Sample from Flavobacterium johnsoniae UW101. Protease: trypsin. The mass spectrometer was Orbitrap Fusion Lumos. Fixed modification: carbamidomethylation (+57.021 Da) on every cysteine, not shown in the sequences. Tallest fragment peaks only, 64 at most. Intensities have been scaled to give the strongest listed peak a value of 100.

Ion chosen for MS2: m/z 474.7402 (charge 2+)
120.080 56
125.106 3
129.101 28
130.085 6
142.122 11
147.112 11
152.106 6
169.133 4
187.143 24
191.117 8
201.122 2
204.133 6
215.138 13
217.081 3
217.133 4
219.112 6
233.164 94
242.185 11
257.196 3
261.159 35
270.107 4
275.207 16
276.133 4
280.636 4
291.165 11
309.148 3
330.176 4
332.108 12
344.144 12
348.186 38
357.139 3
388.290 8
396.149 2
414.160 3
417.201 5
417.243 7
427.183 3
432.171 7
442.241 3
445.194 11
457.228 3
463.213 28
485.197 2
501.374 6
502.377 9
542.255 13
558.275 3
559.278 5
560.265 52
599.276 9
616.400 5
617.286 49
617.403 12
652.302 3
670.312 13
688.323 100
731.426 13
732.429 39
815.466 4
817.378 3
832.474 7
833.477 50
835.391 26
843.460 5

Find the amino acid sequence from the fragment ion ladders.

From precursor m/z 474.7402 and charge 2+, the neutral mass comes to 947.466 Da.

y series, C-terminal residue first, counted from water plus a proton (19.018):
y1 147.112: +128.094 = K
y2 204.133: +57.021 = G
y3 291.165: +87.032 = S
y4 348.186: +57.021 = G
y5 463.213: +115.027 = a mass that would fit D
y6 560.265: +97.052 = P
y7 617.286: +57.021 = G
y8 688.323: +71.037 = A
y9 835.391: +147.068 = F
Delta (MH+ - last y): 113.08 = L/I

Together the steps give LFAGP(115.027 Da)GSGK, with each open stretch written as its mass. L = Leu or Ile.

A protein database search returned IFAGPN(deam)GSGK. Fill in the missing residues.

115.027 = N(deam) (calculated 115.027)
Calculated mass 947.471 Da; observed 947.466 Da.

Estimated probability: 0.99
Annotation: immonium F (120.080) | y(1)-H2O (129.101) | y(1)-NH3 (130.085) | y(1) (147.112) | internal FA-CO (191.117) | y(2) (204.133) | internal FA (219.112) | a(2) (233.164) | b(2) (261.159) | internal GPN(deam) (270.107) | internal FAG (276.133) | y(6)++ (280.636) | y(3) (291.165) | y(7)++ (309.148) | y(4)-H2O (330.176) | y(4) (348.186) | internal PN(deam)GS (357.139) | internal PN(deam)GSG (414.160) | y(5) (463.213) | y(6)-H2O (542.255) | y(6) (560.265) | y(7)-H2O (599.276) | y(7) (617.286) | y(8)-H2O (670.312) | y(8) (688.323) | y(9)-H2O (817.378) | y(9) (835.391)